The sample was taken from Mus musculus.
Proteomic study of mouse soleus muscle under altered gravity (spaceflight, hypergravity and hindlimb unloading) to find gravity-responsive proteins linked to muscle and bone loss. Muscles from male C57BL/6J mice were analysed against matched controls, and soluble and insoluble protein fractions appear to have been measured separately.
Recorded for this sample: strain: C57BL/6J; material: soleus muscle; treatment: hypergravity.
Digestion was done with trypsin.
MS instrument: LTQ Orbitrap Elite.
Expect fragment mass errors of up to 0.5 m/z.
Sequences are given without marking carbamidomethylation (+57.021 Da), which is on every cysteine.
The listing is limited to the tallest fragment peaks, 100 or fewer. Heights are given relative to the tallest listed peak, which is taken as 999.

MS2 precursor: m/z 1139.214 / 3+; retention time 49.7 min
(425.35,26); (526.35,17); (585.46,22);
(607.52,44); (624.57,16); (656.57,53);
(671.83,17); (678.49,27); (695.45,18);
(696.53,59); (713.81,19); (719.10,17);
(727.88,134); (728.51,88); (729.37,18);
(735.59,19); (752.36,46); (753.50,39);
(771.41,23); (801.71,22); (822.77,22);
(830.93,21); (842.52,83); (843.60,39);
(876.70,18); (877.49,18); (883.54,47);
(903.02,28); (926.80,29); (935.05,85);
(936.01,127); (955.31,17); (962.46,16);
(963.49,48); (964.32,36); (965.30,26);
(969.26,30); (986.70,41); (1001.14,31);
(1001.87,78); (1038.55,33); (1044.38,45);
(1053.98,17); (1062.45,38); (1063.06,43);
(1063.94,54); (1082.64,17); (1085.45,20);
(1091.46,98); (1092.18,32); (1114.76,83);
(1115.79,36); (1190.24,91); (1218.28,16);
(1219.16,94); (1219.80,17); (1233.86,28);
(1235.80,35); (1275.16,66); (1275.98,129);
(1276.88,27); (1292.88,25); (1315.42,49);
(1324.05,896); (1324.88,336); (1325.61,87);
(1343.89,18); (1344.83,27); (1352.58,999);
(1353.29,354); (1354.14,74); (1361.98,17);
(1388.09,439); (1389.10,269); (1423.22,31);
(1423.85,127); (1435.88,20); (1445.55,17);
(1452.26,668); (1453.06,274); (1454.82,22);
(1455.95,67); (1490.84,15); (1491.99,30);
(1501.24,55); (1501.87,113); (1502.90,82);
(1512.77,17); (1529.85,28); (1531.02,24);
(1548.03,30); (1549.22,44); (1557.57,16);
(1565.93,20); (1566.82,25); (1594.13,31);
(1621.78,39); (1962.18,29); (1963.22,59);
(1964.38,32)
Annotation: nothing assigned
Suggested sequence: unassigned
Measured neutral mass: 3414.620 Da